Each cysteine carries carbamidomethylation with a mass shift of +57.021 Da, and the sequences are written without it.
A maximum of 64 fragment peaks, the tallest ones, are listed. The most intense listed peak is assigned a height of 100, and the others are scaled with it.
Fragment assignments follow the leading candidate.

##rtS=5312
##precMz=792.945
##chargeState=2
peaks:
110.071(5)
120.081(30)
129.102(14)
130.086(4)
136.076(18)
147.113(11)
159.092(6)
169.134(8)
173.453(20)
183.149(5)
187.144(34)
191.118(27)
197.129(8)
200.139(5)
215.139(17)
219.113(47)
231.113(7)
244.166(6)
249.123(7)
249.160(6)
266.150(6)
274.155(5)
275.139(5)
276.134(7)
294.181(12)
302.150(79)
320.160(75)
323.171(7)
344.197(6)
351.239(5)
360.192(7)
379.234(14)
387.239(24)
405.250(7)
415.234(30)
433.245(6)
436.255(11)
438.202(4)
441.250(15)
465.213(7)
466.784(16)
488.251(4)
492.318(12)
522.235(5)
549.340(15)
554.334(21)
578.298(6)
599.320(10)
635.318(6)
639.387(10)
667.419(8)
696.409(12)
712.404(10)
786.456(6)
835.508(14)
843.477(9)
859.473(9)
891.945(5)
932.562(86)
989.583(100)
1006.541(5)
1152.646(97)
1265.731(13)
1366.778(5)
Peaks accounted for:
y1 +K 147.113
y2 +F 294.181
y3 +F 441.250
y4 +L 554.334
y5 +I 667.419
y7 +PA 835.508
y8 +P 932.562
y8++ 466.784
y9 +G 989.583
y10 +Y 1152.646
y11 +I 1265.731
y12 +T 1366.778
b2 +AF 219.113
b3 +T 320.160
b4 +I 433.245
y1-H2O 129.102
y1-NH3 130.086
b3-H2O 302.150
b4-H2O 415.234
b5-H2O 578.298
b6-H2O 635.318
a2 191.118
a4 405.250
internal TI-CO 187.144
internal TI-H2O 197.129
internal TI 215.139
internal FT-H2O 231.113
internal FT 249.123
internal PPA 266.150
internal GPPA 323.171
internal PPAI 379.234
internal PPAIL 492.318
internal PPAILF 639.387
imm. F 120.081
imm. Y 136.076
Best match: AFTIYGPPAILFFK
Confidence in the match: secure, 99%
Modifications: none | Matched intensity: 79% | Bonds covered: 11 of 13 | Protein: Protein-disulfide reductase (dsbD, A0AA86AP44) | Location: 538-551 | Taxon: Sulfurospirillum multivorans | Observed mass: 1583.875 Da | Residues whose order the peaks leave open: A1-F2, P8-A9

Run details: Species listed for the study: Sulfurospirillum multivorans and Sulfurospirillum cavolei NBRC 109482. Recorded for this sample: material: cells; extract: crude extract, short SDS gel cleanup. Digested with trypsin. Fragmentation: HCD; instrument: Orbitrap Fusion.